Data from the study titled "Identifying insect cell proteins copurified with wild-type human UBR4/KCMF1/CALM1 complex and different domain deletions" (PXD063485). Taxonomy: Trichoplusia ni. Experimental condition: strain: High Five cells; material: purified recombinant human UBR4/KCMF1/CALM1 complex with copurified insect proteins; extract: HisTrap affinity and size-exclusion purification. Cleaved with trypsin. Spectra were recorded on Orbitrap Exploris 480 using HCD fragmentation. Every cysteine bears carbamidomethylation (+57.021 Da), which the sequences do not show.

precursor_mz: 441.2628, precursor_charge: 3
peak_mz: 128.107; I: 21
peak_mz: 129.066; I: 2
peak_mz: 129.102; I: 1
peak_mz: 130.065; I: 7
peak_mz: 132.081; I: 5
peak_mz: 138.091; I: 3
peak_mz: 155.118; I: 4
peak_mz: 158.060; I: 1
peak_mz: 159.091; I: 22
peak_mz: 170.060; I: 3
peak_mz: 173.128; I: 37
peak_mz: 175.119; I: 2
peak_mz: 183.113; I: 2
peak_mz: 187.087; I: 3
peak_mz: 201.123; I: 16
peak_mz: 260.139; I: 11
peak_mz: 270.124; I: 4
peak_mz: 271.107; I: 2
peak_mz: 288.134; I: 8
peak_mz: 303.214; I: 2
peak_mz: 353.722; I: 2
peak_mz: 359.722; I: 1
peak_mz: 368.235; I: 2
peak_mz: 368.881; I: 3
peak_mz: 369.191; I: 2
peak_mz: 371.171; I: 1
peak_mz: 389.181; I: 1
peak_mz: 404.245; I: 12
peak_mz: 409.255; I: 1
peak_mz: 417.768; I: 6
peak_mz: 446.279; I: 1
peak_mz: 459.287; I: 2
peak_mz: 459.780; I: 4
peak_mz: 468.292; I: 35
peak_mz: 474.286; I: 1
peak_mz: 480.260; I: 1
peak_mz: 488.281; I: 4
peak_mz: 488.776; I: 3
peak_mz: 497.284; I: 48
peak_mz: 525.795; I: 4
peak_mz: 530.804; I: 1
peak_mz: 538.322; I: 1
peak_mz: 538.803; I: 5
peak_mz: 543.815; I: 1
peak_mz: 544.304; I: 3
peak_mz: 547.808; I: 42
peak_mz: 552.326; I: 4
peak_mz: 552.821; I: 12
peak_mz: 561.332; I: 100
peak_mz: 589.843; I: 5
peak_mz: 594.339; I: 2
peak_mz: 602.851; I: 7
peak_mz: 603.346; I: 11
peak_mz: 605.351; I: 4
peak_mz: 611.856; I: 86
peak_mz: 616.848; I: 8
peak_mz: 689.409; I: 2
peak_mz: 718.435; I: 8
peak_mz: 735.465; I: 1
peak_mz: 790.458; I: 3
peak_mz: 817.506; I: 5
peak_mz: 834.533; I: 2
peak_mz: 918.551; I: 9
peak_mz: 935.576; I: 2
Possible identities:
  VTWTVLYRRK	99%
Modified residues: none
Explained intensity: 67%
Backbone bonds with an ion: 6 of 9
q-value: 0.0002
Stretches of unproven order: L6-R8, R9-K10
Explained peaks:
303.214 → y2+ +RK
735.465 → y5+ +LYR
368.235 → y5++
834.533 → y6+ +V
417.768 → y6++
935.576 → y7+ +T
468.292 → y7++
561.332 → y8++ +W
611.856 → y9++ +T
201.123 → b2+ +VT
129.102 → y1-H2O+
605.351 → y4-NH3+
718.435 → y5-NH3+
359.722 → y5-NH3++
817.506 → y6-NH3+
409.255 → y6-NH3++
918.551 → y7-NH3+
459.287 → y7-H2O++
459.780 → y7-NH3++
552.326 → y8-H2O++
552.821 → y8-NH3++
602.851 → y9-H2O++
603.346 → y9-NH3++
183.113 → b2-H2O+
369.191 → b3-H2O+
173.128 → a2+
260.139 → internal TW-CO
270.124 → internal TW-H2O
288.134 → internal TW
371.171 → internal TWT-H2O
389.181 → internal TWT
159.091 → imm. W